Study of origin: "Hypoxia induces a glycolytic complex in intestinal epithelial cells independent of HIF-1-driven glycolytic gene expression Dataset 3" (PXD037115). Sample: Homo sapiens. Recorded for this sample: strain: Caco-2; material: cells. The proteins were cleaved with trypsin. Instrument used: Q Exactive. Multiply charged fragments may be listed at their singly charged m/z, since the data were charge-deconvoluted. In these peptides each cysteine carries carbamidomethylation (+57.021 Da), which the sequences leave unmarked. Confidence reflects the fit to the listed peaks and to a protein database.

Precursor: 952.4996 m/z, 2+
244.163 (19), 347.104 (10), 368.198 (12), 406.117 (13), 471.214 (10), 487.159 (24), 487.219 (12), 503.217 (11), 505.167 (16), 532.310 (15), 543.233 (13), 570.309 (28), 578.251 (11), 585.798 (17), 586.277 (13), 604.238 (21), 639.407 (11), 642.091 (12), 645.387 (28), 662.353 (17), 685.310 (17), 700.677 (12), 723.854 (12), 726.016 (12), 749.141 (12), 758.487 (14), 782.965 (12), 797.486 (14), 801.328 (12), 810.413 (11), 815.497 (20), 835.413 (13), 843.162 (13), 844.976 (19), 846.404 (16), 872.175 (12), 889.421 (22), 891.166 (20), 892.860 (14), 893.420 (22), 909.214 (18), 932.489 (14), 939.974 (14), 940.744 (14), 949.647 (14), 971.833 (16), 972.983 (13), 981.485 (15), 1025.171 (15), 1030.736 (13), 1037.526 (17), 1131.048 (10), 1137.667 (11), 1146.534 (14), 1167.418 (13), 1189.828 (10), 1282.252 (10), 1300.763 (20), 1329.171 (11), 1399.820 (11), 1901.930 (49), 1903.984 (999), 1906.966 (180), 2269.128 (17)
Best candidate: GCESAVDELKGILGTLNK
Match confidence: 0.90
Other possibilities: none
Modifications: only the fixed ones; Molecular formula: C80H138N22O29S; Mass error: +6.6 ppm; Bond coverage: 7 of 17; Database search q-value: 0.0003; Source protein: Shootin-1 (SHTN1, A0MZ66); Protein positions: 441-458; Taxon: Homo sapiens; Observed mass: 1902.985 Da; Order taken from the database: G1-E3, S4-A5, D7-K10, G14-K18
Peaks accounted for:
* 532.310 = y5
* 645.387 = y6
* 758.487 = y7
* 815.497 = y8
* 1300.763 = y12
* 1399.820 = y13
* 347.104 = b3
* 505.167 = b5
* 604.238 = b6
* 797.486 = y8-H2O
* 487.159 = b5-H2O
* 1903.984 = prec